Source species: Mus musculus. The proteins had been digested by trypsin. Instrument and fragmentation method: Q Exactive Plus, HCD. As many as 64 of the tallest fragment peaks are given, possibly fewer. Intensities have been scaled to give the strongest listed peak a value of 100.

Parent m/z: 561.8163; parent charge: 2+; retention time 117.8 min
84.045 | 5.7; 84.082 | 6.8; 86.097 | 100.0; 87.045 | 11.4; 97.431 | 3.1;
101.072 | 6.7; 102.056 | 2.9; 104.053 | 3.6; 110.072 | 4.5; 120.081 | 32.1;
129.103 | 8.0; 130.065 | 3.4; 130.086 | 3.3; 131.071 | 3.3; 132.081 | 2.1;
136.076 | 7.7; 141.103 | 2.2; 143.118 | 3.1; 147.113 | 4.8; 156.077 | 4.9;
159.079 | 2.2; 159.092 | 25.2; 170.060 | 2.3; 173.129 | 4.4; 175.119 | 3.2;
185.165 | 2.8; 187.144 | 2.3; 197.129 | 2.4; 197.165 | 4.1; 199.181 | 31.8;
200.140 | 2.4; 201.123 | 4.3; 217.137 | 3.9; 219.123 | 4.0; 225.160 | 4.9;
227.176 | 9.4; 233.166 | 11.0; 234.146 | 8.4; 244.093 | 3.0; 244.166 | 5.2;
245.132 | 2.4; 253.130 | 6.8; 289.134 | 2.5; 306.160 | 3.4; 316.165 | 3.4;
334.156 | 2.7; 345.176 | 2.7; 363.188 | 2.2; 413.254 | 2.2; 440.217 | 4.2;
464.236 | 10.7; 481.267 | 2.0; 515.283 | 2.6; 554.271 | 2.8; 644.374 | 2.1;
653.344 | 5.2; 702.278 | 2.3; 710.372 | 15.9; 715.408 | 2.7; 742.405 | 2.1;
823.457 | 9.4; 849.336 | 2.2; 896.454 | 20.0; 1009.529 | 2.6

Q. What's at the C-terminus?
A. Residue: lysine (K).

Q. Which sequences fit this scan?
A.
- LLWFVTESK 0.99

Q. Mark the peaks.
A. 84.045 [imm E-H2O], 84.082 [imm K-NH3], 86.097 [imm L/I], 102.056 [imm E], 120.081 [imm F], 129.103 [y(1)-H2O], 130.086 [y(1)-NH3], 147.113 [y(1)], 159.092 [imm W], 173.129 [int VT-CO], 199.181 [a(2)], 201.123 [int VT], 227.176 [b(2)], 234.146 [y(2)], 306.160 [int WF-CO], 334.156 [int WF], 345.176 [y(3)-H2O], 363.188 [y(3)], 413.254 [b(3)], 440.217 [y(7)-NH3^2], 464.236 [y(4)], 710.372 [y(6)], 896.454 [y(7)], 1009.529 [y(8)]

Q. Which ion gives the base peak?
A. m/z: 86.097 | Ion: imm L/I | Description: the immonium ion of leucine or isoleucine

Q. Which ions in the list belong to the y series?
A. y1, y2, y3, y4, y6, y7 and y8.